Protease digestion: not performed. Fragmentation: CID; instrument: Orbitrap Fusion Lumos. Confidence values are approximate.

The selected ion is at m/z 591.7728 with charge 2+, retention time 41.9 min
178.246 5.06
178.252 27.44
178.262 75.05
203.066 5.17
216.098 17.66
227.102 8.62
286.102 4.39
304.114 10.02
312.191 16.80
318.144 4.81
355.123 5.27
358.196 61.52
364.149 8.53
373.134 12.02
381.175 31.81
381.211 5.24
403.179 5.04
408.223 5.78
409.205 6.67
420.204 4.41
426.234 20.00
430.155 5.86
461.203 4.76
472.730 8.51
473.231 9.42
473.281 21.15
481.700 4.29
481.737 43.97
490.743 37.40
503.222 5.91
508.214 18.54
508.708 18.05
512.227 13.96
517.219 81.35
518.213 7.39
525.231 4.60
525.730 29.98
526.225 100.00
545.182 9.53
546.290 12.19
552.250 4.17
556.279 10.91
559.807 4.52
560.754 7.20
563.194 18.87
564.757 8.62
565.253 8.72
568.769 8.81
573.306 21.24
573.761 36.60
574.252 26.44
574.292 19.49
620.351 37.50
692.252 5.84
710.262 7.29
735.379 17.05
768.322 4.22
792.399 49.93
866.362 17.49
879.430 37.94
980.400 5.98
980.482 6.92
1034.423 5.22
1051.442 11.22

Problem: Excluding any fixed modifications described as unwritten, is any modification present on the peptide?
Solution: None to report.

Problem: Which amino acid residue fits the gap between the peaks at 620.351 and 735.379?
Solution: Peak-to-peak difference 115.028; matches aspartate (D), residue mass 115.027.

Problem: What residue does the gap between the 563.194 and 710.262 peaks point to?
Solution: Gap of 147.068 observed, consistent with residue mass 147.068 for phenylalanine (F).

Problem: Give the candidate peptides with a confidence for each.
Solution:
1. SDTSGDFRNAL - 99%

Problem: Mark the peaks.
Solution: 473.281: y4 | 620.351: y5 | 735.379: y6 | 792.399: y7 | 879.430: y8 | 980.482: y9 | 490.743: y9(2+) | 203.066: b2 | 304.114: b3 | 563.194: b6 | 710.262: b7 | 866.362: b8 | 980.400: b9 | 1051.442: b10 | 526.225: b10(2+) | 481.737: y9-18(2+) | 286.102: b3-18 | 373.134: b4-18 | 430.155: b5-18 | 545.182: b6-18 | 692.252: b7-18 | 481.700: b9-18(2+) | 1034.423: b10-17 | 517.219: b10-18(2+)